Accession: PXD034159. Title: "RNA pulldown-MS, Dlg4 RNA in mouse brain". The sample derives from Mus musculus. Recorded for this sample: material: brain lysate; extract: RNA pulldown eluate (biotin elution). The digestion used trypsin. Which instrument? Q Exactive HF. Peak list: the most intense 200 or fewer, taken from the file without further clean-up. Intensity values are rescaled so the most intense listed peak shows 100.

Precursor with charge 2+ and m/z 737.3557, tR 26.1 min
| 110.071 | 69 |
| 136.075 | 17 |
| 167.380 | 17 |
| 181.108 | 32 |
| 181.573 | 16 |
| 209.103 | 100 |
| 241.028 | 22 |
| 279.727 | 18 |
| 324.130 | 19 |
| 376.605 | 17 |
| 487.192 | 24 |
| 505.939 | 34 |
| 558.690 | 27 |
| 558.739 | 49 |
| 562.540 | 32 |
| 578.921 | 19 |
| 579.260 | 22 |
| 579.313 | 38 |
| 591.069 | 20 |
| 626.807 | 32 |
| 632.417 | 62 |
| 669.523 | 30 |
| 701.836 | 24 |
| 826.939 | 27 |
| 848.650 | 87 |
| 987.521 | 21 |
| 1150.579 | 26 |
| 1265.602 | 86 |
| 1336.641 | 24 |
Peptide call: HADYLNDDQKVR [probable, 90%]
Modified residues: none; Calculated mass: 1472.7008 Da; Mass error: -2.7 ppm; Matched intensity: 41%
Fragment ions: 110.07 (immonium H); 136.08 (immonium Y); 181.11 (a2+); 209.10 (b2+); 324.13 (b3+); 487.19 (b4+); 987.52 (y8+); 1150.58 (y9+); 1265.60 (y10+); 1336.64 (y11+)